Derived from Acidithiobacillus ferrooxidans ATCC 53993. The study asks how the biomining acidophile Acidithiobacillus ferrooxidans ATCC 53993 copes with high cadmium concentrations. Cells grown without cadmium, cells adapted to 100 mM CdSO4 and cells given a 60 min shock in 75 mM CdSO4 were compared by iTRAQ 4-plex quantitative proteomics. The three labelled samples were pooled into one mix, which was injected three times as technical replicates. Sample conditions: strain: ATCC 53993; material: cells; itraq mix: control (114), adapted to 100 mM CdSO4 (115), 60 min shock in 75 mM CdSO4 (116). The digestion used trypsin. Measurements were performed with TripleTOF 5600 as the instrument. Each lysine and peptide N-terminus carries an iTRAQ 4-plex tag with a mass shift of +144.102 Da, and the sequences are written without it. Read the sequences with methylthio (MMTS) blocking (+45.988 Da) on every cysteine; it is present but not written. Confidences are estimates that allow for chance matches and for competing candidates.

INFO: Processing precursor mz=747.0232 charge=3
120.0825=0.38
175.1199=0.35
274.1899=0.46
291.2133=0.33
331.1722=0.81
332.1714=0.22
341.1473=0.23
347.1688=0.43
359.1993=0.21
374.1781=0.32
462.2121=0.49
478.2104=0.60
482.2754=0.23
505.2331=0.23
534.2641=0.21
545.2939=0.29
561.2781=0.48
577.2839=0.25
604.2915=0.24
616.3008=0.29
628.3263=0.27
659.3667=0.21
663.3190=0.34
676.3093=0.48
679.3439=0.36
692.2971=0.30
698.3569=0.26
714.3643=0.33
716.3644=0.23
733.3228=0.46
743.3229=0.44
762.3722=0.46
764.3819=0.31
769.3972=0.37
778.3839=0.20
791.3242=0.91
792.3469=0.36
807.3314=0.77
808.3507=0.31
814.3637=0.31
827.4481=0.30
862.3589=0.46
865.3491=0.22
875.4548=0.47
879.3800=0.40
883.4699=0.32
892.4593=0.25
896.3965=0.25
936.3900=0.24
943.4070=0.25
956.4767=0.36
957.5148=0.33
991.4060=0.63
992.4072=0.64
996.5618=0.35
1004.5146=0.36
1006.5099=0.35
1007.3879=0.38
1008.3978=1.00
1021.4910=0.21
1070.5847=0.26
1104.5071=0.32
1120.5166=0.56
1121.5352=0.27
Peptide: NDMVEYFGEQLAGFAFTR, 0.90
Mods: only the fixed ones
Calculated mass: 2238.0537 Da
Mass error: -2.7 ppm
Matched intensity: 13%
Cleavages seen: 7 of 17
Precursor neutral mass: 2238.048 Da
Fragment annotation: 733.3228 is b5; 879.3800 is b6-NH3; 120.0825 is immonium F; 769.3972 is y7; 175.1199 is y1; 374.1781 is b2; 698.3569 is y6; 896.3965 is b6; 604.2915 is b4